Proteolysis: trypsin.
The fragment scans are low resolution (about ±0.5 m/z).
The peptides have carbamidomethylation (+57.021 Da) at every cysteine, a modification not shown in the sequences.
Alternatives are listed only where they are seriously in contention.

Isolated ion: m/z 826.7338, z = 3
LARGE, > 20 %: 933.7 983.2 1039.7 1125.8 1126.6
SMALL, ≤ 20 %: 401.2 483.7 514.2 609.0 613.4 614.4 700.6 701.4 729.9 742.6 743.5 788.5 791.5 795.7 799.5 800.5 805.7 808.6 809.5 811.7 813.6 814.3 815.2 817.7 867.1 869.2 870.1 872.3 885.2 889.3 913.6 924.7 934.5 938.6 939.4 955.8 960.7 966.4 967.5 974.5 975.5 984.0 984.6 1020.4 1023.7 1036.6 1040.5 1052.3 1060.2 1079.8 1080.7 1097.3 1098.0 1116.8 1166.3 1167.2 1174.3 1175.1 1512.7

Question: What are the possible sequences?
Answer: DLGDLVEFMLEHIPQEVHDEL
Posterior probability: 99%
Lower-ranked matches: none

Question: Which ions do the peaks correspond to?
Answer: y19++ at 1125.8 | y16++ at 983.2 | y15++ at 933.7 | y17++ at 1039.7 | y8+ at 966.4 | y14++ or y7+ at 869.2 | y12++ at 729.9 | y18++ at 1097.3 | b12++ at 700.6 | y13++ at 795.7 | y8+ iso1 at 967.5 | b20++ at 1174.3 | b6+ at 613.4 | b5+ at 514.2 | y10++ at 609.0 | b9+ at 1020.4 | b4+ at 401.2 | b18++ at 1052.3 | b8+ at 889.3 | b6+ iso1 at 614.4 | b13+ at 1512.7

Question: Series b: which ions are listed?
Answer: b4, b5, b6, b8, b9, b12, b13, b18 and b20.

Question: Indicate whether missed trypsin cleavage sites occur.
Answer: No, none.

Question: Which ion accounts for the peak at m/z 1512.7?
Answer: The peak at m/z 1512.7 is assigned to b13+, which represents the first 13 residues (DLGDLVEFMLEHI), charge 1+.

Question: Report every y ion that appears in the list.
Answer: y8, y10, y12, y13, y15, y16, y17, y18 and y19.